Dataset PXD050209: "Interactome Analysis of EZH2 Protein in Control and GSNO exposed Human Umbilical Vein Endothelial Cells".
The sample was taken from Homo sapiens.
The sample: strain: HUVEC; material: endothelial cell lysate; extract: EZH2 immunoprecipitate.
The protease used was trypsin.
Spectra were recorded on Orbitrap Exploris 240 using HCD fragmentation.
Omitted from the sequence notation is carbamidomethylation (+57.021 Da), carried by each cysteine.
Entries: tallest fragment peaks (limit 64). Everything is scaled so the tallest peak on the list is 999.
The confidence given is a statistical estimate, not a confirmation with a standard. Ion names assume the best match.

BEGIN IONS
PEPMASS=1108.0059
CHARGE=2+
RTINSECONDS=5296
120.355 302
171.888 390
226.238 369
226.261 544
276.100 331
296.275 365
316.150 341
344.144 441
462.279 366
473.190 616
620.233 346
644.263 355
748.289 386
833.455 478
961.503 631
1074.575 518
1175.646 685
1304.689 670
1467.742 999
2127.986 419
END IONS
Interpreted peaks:
- y4, 462.28
- y7 +EEL, 833.46
- y8 +Q, 961.50
- y9 +L, 1074.58
- y10 +T, 1175.65
- y11 +E, 1304.69
- y12 +Y, 1467.74
- b3 +(fo)-SDL, 344.14
- b4 +E, 473.19
- b5 +M(ox), 620.23
- b6 +Q, 748.29
- a3, 316.15
Ranked matches:
  (fo)-SDLEM(ox)QYETLQEELMALK - probable
Mods: formylation on the N-terminus and oxidation on M5
Formula: C94H151N21O36S2
Monoisotopic mass: 2214.0072 Da
Share of listed intensity explained: 68%
Backbone bonds with an ion: 10 of 17
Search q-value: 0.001
Source protein: Keratin, type I cytoskeletal 9 (KRT9, P35527)
Location: 272-289
Species: Homo sapiens
Measured neutral mass: 2213.997 Da
Stretches of unproven order: S1-L3, E12-L14, M15-K18